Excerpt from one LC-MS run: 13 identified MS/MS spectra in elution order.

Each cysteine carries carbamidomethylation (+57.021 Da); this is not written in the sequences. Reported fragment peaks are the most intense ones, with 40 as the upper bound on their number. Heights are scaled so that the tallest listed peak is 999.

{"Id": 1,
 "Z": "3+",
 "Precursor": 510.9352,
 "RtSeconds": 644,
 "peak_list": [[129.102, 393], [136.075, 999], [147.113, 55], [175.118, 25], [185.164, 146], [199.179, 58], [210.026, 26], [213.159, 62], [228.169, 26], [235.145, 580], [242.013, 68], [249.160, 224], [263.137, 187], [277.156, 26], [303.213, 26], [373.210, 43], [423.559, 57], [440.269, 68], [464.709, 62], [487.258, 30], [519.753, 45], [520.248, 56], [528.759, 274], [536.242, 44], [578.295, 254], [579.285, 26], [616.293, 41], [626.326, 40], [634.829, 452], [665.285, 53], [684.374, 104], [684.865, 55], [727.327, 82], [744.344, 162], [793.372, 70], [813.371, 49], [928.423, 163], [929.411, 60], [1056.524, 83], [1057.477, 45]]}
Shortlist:
  YVIVKDDEEHRK | firm
Mods: none; Intensity explained: 79%; Protein's organism: Bacillus subtilis; Residues whose order the peaks leave open: D7-E9
Fragment ions: 136.075 = imm Y, 235.145 = a2, 634.829 = y10²⁺, 129.102 = y1-H2O, 528.759 = y8²⁺, 578.295 = y9²⁺, 263.137 = b2, 928.423 = y7, 185.164 = VI-CO internal, 684.374 = y11²⁺, 1056.524 = y8, 440.269 = y3, 213.159 = VI internal, 464.709 = y7²⁺, 423.559 = y10³⁺, 520.248 = y8-NH3²⁺, 147.113 = y1, 813.371 = y6, 519.753 = y8-H2O²⁺, 626.326 = y10-NH3²⁺, 228.169 = VK internal, 303.213 = y2

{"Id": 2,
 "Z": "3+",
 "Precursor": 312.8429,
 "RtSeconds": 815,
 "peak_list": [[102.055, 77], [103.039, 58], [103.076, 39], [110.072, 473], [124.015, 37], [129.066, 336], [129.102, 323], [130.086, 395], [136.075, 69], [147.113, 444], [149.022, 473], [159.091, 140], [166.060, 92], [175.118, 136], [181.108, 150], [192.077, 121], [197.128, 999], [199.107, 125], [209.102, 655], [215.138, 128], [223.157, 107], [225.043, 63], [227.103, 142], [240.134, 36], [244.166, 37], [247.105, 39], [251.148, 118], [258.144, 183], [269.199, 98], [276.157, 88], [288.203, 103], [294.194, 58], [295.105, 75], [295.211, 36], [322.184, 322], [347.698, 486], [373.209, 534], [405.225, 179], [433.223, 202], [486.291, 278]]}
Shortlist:
  EIAHIPEK | firm
Mods: none; Intensity explained: 62%; Protein's organism: Bacillus subtilis; Residues whose order the peaks leave open: E1-I2, A3-H4
Fragment ions: 209.102 = AH internal, 373.209 = y3, 347.698 = y6²⁺, 110.072 = imm H, 147.113 = y1, 130.086 = y1-NH3, 129.102 = y1-H2O, 322.184 = b6-H2O²⁺, 486.291 = y4, 433.223 = b4-H2O, 258.144 = y2-H2O, 181.108 = AH-CO internal, 227.103 = PE internal, 215.138 = a2, 199.107 = PE-CO internal, 251.148 = HI internal, 223.157 = HI-CO internal, 276.157 = y2, 102.055 = a1

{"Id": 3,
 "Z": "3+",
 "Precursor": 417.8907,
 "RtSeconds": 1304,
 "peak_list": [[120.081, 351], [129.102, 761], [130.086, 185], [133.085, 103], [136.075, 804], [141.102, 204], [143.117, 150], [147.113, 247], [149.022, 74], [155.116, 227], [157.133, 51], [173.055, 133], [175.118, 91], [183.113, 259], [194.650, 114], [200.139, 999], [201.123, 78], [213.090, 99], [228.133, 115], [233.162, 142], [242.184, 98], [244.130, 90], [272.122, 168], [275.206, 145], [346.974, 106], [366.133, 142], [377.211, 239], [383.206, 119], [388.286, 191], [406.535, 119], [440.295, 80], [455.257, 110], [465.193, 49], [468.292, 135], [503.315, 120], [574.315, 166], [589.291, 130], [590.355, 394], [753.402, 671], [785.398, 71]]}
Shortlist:
  NIDGVYSDLKK | firm
Mods: none; Intensity explained: 65%; Protein's organism: Bacillus subtilis; Residues whose order the peaks leave open: N1-I2, G4-V5
Fragment ions: 200.139 = a2, 136.075 = imm Y, 129.102 = y1-H2O, 753.402 = y6, 590.355 = y5, 147.113 = y1, 377.211 = y6²⁺, 388.286 = y3, 130.086 = y1-NH3, 272.122 = DGV internal, 275.206 = y2, 173.055 = DG internal, 503.315 = y4, 228.133 = b2, 194.650 = y3²⁺, 455.257 = y8²⁺, 242.184 = LK internal, 465.193 = VYSD internal

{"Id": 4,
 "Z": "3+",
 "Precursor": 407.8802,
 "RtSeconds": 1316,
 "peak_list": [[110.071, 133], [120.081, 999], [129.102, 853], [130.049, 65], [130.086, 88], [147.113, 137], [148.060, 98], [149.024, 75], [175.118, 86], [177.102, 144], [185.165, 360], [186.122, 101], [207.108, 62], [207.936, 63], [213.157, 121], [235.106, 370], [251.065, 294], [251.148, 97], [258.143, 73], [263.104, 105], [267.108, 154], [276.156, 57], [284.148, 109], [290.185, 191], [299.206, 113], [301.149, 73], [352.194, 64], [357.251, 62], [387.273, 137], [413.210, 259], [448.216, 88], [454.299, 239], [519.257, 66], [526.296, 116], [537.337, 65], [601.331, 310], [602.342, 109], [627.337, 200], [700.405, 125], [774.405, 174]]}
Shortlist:
  GKDFFTLHEK | firm
Mods: none; Intensity explained: 49%; Protein's organism: Bacillus subtilis; Residues whose order the peaks leave open: G1-K2
Fragment ions: 120.081 = imm F, 129.102 = y1-H2O, 413.210 = y3, 627.337 = y5, 774.405 = y6, 147.113 = y1, 110.071 = imm H, 526.296 = y4, 186.122 = b2, 130.086 = y1-NH3, 448.216 = b4, 301.149 = b3, 258.143 = y2-H2O, 352.194 = TLH internal, 207.108 = y3²⁺, 276.156 = y2

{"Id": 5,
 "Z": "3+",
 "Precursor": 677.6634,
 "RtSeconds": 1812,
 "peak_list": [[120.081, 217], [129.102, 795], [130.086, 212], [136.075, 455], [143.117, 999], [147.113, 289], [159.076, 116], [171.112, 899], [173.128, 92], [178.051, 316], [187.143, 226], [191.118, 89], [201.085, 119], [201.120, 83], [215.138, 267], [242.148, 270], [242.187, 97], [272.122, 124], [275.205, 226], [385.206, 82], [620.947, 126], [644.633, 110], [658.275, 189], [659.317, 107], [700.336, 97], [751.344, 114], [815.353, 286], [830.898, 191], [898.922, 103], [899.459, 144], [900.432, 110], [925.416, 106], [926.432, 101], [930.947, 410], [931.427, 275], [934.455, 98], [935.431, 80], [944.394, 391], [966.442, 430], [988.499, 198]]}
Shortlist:
  VAAELKDFNVEDYM(ox)DKK | firm
Mods: oxidation on M14; Intensity explained: 72%; Protein's organism: Bacillus subtilis; Residues whose order the peaks leave open: L5-N9, Y13-D15
Fragment ions: 143.117 = a2, 171.112 = b2, 129.102 = y1-H2O, 136.075 = imm Y, 966.442 = y16²⁺, 930.947 = y15²⁺, 944.394 = y7, 147.113 = y1, 815.353 = y6, 242.148 = b3, 275.205 = y2, 120.081 = imm F, 130.086 = y1-NH3, 988.499 = b9, 830.898 = y13²⁺, 272.122 = AAE internal, 201.085 = AE internal, 644.633 = y16³⁺, 934.455 = y16-CH4SO²⁺, 700.336 = y5, 385.206 = AAEL internal

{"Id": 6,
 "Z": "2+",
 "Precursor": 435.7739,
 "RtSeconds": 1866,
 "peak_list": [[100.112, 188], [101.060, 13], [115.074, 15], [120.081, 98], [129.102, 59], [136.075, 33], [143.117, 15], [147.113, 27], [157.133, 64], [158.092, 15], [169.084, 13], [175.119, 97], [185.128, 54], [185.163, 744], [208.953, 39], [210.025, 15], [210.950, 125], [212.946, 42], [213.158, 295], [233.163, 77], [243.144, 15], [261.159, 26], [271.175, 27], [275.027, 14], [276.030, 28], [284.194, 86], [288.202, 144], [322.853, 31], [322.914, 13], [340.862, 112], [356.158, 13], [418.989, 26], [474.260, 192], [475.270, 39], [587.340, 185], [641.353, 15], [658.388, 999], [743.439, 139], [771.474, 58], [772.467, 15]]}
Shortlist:
  VIAIGEIR | firm
Mods: none; Intensity explained: 71%; Protein's organism: Bacillus subtilis; Residues whose order the peaks leave open: G5-E6
Fragment ions: 658.388 = y6, 185.163 = a2, 213.158 = b2, 474.260 = y4, 587.340 = y5, 288.202 = y2, 175.119 = y1, 284.194 = b3, 157.133 = IA-CO internal, 771.474 = y7, 185.128 = IA internal, 271.175 = y2-NH3, 158.092 = y1-NH3, 641.353 = y6-NH3

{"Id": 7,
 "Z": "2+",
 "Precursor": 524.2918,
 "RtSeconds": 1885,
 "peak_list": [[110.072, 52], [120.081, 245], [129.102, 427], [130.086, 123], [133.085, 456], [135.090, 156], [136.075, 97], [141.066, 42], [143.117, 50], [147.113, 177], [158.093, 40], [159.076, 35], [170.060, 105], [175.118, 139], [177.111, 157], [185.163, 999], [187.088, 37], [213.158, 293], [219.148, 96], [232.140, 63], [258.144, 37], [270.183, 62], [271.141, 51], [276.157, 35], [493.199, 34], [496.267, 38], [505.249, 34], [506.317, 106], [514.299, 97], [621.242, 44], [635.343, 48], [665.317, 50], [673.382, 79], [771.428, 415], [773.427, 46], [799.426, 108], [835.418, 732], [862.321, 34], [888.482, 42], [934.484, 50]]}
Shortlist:
  LVGLEM(ox)IEK | firm
Mods: oxidation on M6; Intensity explained: 57%; Protein's organism: Bacillus subtilis; Residues whose order the peaks leave open: E5-I7
Fragment ions: 185.163 = a2, 835.418 = y7, 129.102 = y1-H2O, 771.428 = y7-CH4SO, 213.158 = b2, 147.113 = y1, 130.086 = y1-NH3, 270.183 = b3, 934.484 = y8, 665.317 = y5, 258.144 = y2-H2O, 276.157 = y2

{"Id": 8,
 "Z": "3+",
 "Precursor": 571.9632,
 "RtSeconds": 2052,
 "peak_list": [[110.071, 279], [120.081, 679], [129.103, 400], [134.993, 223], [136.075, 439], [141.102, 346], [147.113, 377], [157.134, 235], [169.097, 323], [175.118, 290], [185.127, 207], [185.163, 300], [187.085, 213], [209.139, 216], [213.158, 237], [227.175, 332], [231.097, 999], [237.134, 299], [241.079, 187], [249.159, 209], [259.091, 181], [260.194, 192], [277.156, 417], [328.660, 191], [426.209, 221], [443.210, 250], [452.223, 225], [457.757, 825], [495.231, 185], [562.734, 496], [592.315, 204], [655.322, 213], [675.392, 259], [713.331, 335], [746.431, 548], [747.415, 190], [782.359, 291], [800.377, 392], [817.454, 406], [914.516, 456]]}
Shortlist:
  HVNTFGGSPAACALALK | firm
Mods: only the fixed ones; Intensity explained: 56%; Protein's organism: Bacillus subtilis; Residues whose order the peaks leave open: H1-V2, N3-T4, F5-G6, C12-A15
Fragment ions: 457.757 = y9²⁺, 120.081 = imm F, 746.431 = y7, 914.516 = y9, 817.454 = y8, 129.103 = y1-H2O, 800.377 = b8, 147.113 = y1, 141.102 = PA-CO internal, 713.331 = b7, 169.097 = PA internal, 237.134 = b2, 782.359 = b8-H2O, 110.071 = imm H, 675.392 = y6, 157.134 = AL-CO internal, 452.223 = b4, 209.139 = a2, 185.127 = AL internal, 260.194 = y2, 328.660 = b6²⁺

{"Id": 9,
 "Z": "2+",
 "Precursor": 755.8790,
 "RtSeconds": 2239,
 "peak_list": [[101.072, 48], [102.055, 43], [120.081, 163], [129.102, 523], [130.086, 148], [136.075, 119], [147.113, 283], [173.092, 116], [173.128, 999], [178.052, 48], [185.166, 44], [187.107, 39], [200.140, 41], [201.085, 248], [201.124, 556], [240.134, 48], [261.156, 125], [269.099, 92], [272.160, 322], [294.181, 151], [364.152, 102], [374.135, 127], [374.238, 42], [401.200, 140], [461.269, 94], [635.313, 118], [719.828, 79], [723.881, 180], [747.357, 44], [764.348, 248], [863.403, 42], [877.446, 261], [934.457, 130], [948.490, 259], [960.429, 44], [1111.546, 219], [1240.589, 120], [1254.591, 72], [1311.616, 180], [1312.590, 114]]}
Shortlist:
  KQDIDDM(ox)IELFK | good
Mods: oxidation on M7; Intensity explained: 25%; Protein's organism: Bacillus subtilis; Residues whose order the peaks leave open: K1-Q2, D3-L10
Fragment ions: 129.102 = y1-H2O, 147.113 = y1, 723.881 = precursor-CH4SO²⁺, 120.081 = imm F, 294.181 = y2, 130.086 = y1-NH3, 1254.591 = y10, 101.072 = imm Q, 240.134 = b2-NH3, 747.357 = precursor-NH3²⁺, 102.055 = imm E

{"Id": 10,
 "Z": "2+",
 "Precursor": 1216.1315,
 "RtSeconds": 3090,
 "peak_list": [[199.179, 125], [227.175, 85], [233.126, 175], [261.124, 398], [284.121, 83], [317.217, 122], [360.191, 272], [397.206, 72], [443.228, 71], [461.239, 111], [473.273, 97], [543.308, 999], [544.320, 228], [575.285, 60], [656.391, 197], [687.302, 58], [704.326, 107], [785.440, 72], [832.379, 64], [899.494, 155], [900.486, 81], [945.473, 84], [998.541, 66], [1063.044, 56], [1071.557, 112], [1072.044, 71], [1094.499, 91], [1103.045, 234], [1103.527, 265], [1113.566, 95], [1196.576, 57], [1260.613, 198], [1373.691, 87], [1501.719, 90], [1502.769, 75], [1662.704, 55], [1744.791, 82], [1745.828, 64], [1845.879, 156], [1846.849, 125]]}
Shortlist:
  LIPYVTNEQIM(ox)DVNELPEGIK | good
Mods: oxidation on M11; Intensity explained: 69%; Protein's organism: Bacillus subtilis; Residues whose order the peaks leave open: P3-V5, T6-Q9, P17-E18, G19-K21
Fragment ions: 543.308 = y5, 261.124 = PY internal, 360.191 = PYV internal, 1103.045 = y19²⁺, 1260.613 = y11, 656.391 = y6, 233.126 = PY-CO internal, 1845.879 = y16, 899.494 = y8, 199.179 = a2, 317.217 = y3, 461.239 = PYVT internal, 704.326 = PYVTNE internal, 473.273 = IPYV internal, 1113.566 = y10, 1373.691 = y12, 227.175 = b2, 284.121 = PEG internal, 397.206 = LPEG internal, 785.440 = y7, 998.541 = y9

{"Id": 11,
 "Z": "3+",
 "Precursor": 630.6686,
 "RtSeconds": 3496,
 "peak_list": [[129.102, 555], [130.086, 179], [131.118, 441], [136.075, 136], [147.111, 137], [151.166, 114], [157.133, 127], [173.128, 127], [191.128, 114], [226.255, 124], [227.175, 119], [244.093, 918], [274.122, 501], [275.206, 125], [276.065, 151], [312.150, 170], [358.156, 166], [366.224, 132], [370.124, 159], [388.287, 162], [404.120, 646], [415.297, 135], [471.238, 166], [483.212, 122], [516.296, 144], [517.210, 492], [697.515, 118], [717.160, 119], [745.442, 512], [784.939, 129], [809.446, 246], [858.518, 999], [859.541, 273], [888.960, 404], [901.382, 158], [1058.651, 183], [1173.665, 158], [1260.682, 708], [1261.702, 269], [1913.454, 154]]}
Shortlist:
  ICDQISDSILDEILKK | firm
Mods: only the fixed ones; Intensity explained: 67%; Protein's organism: Bacillus subtilis; Residues whose order the peaks leave open: D3-Q4, S8-I9, D11-I13
Fragment ions: 858.518 = y7, 244.093 = DQ internal, 1260.682 = y11, 404.120 = CDQ internal, 129.102 = y1-H2O, 745.442 = y6, 274.122 = b2, 517.210 = b4, 888.960 = y15²⁺, 1058.651 = y9, 130.086 = y1-NH3, 358.156 = LDE internal, 388.287 = y3, 901.382 = b8-H2O, 1173.665 = y10, 276.065 = CD internal, 147.111 = y1, 275.206 = y2, 227.175 = IL internal

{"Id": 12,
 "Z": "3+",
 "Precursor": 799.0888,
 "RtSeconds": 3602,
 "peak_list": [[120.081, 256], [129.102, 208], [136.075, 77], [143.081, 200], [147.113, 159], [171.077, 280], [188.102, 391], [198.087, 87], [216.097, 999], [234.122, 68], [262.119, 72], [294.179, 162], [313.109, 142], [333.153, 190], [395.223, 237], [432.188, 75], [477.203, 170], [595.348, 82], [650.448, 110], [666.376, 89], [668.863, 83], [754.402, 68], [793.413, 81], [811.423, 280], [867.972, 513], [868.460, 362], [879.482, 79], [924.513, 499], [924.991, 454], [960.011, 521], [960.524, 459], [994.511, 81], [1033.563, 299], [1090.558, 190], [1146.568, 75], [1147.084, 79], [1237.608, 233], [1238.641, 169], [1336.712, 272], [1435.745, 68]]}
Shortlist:
  NTNFAIIDAVVDKDNVASITFK | firm
Mods: none; Intensity explained: 67%; Protein's organism: Bacillus subtilis; Residues whose order the peaks leave open: N1-T2, D8-V10, V11-K13, N15-V16, S18-I19
Fragment ions: 216.097 = b2, 960.011 = y18²⁺, 867.972 = y16²⁺, 924.513 = y17²⁺, 188.102 = a2, 1033.563 = y19²⁺, 811.423 = y15²⁺, 1336.712 = y12, 120.081 = imm F, 395.223 = y3, 129.102 = y1-H2O, 333.153 = NFA internal, 477.203 = b4, 294.179 = y2, 147.113 = y1, 313.109 = b3-NH3, 666.376 = y6, 198.087 = b2-H2O, 668.863 = y12²⁺, 595.348 = y5, 994.511 = y9, 793.413 = precursor-NH3³⁺, 879.482 = y8, 262.119 = NF internal, 234.122 = NF-CO internal

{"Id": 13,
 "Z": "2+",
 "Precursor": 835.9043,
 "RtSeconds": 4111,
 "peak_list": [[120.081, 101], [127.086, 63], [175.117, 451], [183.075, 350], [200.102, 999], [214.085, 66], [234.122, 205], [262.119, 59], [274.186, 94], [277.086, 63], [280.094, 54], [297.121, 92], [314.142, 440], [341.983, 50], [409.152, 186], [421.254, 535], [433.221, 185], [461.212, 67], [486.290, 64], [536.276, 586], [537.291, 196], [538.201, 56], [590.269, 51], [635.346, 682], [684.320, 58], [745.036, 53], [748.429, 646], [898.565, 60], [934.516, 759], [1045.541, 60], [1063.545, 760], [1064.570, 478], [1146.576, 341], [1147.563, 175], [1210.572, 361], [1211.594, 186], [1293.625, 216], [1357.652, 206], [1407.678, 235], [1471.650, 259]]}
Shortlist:
  AQNFM(ox)EWIVDFVR | firm
Mods: oxidation on M5; Intensity explained: 72%; Protein's organism: Bacillus subtilis; Residues whose order the peaks leave open: A1-Q2
Fragment ions: 200.102 = b2, 1063.545 = y8, 934.516 = y7, 635.346 = y5, 748.429 = y6, 536.276 = y4, 421.254 = y3, 175.117 = y1, 314.142 = b3, 1210.572 = y9, 183.075 = b2-NH3, 1357.652 = y10, 234.122 = NF-CO internal, 409.152 = NFM(ox) internal, 120.081 = imm F, 274.186 = y2, 297.121 = b3-NH3, 461.212 = b4, 1045.541 = y8-H2O, 262.119 = NF internal

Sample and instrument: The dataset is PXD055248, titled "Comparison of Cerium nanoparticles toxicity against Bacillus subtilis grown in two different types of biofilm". Sample source (organism): Bacillus subtilis. The study compares the proteome of Bacillus subtilis grown in two biofilm modes, pellicle biofilm and swarming, and the bacterial response to cerium oxide and SiO2 nanoparticles at high and low concentrations in each mode. Shotgun proteomics was used to find differences linked to growth mode, such as sporulation, and to nanoparticle exposure, such as iron homeostasis. Digest: trypsin. Source instrument: Q Exactive.